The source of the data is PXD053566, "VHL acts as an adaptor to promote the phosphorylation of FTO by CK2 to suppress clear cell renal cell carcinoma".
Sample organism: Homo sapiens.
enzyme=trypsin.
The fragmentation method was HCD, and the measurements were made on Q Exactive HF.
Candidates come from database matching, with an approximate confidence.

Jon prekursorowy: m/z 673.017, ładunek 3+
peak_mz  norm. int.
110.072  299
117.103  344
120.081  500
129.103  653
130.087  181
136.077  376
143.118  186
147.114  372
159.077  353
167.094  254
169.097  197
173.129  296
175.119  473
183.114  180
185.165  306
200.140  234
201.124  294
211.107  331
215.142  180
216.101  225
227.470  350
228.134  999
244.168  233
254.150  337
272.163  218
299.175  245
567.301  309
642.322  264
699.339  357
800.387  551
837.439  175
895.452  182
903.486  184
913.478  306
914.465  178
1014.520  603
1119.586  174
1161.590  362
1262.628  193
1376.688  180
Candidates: {"VQASLAANTFTITGH[Carbamidomethyl]AETK": 0.45, "VQASLAANTFTITGHAE[Carbamidomethyl]TK": 0.30}
Neutral mass: 2016.029 Da
Peak labels (first sequence): 110.07 (imm(H)) | 120.08 (imm(F)) | 129.10 (y1-H2O) | 130.09 (y1-NH3) | 147.11 (y1) | 159.08 (internal-AS) | 173.13 (internal-SL-CO) | 183.11 (internal-SL-H2O) | 200.14 (a2) | 201.12 (internal-SL) | 211.11 (b2-NH3) | 228.13 (b2) | 299.18 (b3) | 642.32 (y5) | 699.34 (y6) | 800.39 (y7) | 895.45 (y17++) | 913.48 (y8) | 1014.52 (y9) | 1161.59 (y10) | 1262.63 (y11) | 1376.69 (y12)